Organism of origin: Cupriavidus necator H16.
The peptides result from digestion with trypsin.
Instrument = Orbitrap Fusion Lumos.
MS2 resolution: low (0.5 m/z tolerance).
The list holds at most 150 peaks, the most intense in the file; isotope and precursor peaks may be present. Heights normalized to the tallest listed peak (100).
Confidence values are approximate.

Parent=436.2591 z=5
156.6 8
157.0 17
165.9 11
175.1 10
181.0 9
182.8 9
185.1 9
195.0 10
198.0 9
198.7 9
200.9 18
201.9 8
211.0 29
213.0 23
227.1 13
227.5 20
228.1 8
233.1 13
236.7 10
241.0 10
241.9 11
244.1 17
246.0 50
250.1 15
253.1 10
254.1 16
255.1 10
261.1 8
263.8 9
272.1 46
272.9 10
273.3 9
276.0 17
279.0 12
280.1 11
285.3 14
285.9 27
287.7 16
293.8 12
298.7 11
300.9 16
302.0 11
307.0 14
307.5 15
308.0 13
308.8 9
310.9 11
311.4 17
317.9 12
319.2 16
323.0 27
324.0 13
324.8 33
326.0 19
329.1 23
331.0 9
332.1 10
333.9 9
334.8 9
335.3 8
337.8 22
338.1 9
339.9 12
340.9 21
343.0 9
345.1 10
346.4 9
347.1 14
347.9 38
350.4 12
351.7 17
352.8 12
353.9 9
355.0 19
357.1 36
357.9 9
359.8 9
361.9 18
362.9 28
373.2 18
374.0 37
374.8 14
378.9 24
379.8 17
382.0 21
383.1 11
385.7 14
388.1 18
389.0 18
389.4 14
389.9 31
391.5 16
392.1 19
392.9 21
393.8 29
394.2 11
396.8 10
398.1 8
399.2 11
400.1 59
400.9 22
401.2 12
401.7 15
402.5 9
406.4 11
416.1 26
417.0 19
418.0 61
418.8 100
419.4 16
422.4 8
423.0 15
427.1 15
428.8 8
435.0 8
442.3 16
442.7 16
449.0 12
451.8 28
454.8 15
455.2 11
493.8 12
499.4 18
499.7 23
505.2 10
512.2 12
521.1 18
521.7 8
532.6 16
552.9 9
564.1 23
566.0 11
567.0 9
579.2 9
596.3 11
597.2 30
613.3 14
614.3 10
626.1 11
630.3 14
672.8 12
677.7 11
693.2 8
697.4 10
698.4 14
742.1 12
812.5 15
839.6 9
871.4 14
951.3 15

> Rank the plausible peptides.
1. KKQLDIVKPEDLGVDVKPR	0.99

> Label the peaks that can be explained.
[(175.1, "y1"), (272.1, "y2"), (357.1, "a3"), (400.1, "y3"), (499.4, "y4"), (613.3, "b5")]

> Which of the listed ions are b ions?
b5.